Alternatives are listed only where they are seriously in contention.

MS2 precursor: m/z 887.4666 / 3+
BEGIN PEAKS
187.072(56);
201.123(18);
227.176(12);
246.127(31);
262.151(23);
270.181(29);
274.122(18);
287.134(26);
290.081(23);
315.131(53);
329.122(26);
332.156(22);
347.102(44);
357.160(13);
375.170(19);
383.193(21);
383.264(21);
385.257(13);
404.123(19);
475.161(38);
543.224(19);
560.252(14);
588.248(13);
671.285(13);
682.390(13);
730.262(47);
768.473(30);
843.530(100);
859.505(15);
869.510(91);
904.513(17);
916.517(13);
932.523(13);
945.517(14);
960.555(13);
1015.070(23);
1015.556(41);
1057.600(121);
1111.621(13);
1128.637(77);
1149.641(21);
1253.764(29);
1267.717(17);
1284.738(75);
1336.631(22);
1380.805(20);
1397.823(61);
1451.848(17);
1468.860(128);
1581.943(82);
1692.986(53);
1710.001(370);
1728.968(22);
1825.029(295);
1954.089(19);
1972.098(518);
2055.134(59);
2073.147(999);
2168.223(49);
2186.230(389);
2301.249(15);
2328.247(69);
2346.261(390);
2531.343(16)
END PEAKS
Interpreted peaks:
859.51 y8
960.56 y9
1057.60 y10
1128.64 y11
1284.74 y12
1397.82 y13
1468.86 y14
1581.94 y15
1710.00 y16
1825.03 y17
1972.10 y18
2073.15 y19
2186.23 y20
2346.26 y21
315.13 b4
475.16 b5
588.25 b6
1111.62 y11-NH3
1267.72 y12-NH3
1380.81 y13-NH3
1692.99 y16-NH3
904.51 y17-NH3 2+
1954.09 y18-H2O
2055.13 y19-H2O
2168.22 y20-H2O
2328.25 y21-H2O
671.29 b7-H2O
287.13 a4
560.25 a6
187.07 internal GE
201.12 internal TV
227.18 internal LL
246.13 internal C(cam)L-CO
274.12 internal C(cam)L
290.08 internal EC(cam)
347.10 internal GEC(cam)
357.16 internal C(cam)LT-H2O
375.17 internal C(cam)LT
404.12 internal GGEC(cam)
Leading candidate: AGGEC(cam)LTFDQLALRAPTGSNTVLLR
Assignment confidence: confident, 99%
Next best: none
Modifications: carbamidomethylation on C5 | Molecular formula: C114H190N34O37S | Monoisotopic mass: 2659.3752 Da | Error: +1.0 ppm | Matched intensity: 86%

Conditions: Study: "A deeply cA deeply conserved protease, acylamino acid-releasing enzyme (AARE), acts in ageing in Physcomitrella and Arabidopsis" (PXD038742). Recorded for this sample: organism: Physcomitrella patens. Protein cleavage by trypsin. These spectra were measured on Q Exactive.